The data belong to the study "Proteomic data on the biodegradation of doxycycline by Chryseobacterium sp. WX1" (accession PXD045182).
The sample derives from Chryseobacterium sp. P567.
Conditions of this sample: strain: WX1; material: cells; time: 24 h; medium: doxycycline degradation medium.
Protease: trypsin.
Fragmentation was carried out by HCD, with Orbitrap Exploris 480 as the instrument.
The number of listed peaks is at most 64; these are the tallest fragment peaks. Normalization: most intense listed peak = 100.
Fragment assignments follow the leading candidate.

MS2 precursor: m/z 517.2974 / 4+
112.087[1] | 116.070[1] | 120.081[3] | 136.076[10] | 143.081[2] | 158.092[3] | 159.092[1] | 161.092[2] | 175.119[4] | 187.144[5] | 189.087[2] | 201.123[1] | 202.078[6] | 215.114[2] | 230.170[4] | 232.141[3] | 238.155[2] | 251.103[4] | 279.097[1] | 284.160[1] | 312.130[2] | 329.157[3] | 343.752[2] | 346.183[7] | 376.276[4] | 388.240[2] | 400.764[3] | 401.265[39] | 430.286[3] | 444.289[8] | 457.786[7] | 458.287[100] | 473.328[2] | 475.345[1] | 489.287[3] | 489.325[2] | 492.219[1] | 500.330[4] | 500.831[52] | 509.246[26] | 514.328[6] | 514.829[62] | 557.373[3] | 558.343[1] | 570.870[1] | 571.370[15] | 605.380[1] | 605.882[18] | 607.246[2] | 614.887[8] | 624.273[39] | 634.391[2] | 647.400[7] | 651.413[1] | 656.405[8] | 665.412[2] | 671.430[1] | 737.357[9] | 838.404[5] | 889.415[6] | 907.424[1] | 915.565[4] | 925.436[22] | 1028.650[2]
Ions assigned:
175.119: y1 +R
232.141: y2 +G
346.183: y3 +N
509.246: y4 +Y
624.273: y5 +D
737.357: y6 +I
838.404: y7 +T
925.436: y8 +S
343.752: b2^2+ +[TMT6plex]-K[TMT6plex]V
401.265: b3^2+ +D
915.565: b4 +N
458.287: b4^2+
1028.650: b5 +I
514.829: b5^2+
571.370: b6^2+ +I
614.887: b7^2+ +S
665.412: b8^2+ +T
158.092: y1-NH3
215.114: y2-NH3
329.157: y3-NH3
492.219: y4-NH3
607.246: y5-NH3
907.424: y8-H2O
605.882: b7-H2O^2+
656.405: b8-H2O^2+
161.092: ST-CO internal
189.087: ST internal
201.123: IS internal
251.103: DY-CO internal
279.097: DY internal
112.087: R-NH3 immonium
136.076: Y immonium
230.170: intact tag
Interpretation: [TMT6plex]-K[TMT6plex]VDNIISTIDYNGR
Reliability: confident
Molecular formula: C85[13C]8H154N22[15N]2O28; Theoretical neutral mass: 2065.1573 Da; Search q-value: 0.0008; Order not shown by the fragments: K1-V2